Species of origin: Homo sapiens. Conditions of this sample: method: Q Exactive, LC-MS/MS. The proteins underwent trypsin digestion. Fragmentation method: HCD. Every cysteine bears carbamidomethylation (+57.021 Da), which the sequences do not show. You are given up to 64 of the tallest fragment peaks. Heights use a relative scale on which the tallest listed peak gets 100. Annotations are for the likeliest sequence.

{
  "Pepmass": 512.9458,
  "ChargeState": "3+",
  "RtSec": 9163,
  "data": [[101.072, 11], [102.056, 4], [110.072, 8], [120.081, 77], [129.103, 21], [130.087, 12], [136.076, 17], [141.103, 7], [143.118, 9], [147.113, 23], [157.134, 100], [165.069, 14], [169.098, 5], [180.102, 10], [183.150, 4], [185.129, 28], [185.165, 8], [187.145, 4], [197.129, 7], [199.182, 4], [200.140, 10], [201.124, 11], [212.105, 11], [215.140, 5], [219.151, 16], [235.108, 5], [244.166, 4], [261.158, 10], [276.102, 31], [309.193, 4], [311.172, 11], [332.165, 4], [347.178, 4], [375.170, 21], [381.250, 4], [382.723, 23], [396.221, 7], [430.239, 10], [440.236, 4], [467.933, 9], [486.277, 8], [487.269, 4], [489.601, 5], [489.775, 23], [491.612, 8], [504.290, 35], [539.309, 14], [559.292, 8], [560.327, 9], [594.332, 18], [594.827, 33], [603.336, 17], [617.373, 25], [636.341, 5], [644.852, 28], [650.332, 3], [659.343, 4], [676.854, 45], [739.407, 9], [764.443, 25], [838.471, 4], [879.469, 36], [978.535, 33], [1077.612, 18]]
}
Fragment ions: 147.11 [y(1) +K] | 261.16 [y(2) +N] | 504.29 [y(4) +SR] | 617.37 [y(5) +L] | 309.19 [y(5)^2+] | 764.44 [y(6) +F] | 382.72 [y(6)^2+] | 879.47 [y(7) +D] | 440.24 [y(7)^2+] | 978.54 [y(8) +V] | 489.78 [y(8)^2+] | 1077.61 [y(9) +V] | 539.31 [y(9)^2+] | 603.34 [y(10)^2+ +Q] | 676.85 [y(11)^2+ +M(ox)] | 185.13 [b(2) +AL] | 332.17 [b(3) +M(ox)] | 559.29 [b(5) +QV] | 129.10 [y(1)-H2O] | 130.09 [y(1)-NH3] | 486.28 [y(4)-H2O] | 487.27 [y(4)-NH3] | 594.33 [y(10)-H2O^2+] | 594.83 [y(10)-NH3^2+] | 644.85 [y(11)-CH4SO^2+] | 157.13 [a(2)] | 491.61 [precursor-CH4SO^3+] | 201.12 [int(LS)] | 276.10 [int(M(ox)Q)] | 375.17 [int(M(ox)QV)] | 101.07 [immonium Q] | 120.08 [immonium F]
Proposed sequence: ALM(ox)QVVDFLSRNK (99%)
Precursor mass error: +1.7 ppm | Matched intensity: 76% | Protein match: NIF3-like protein 1 (NIF3L1, Q9GZT8) | Observed mass: 1535.816 Da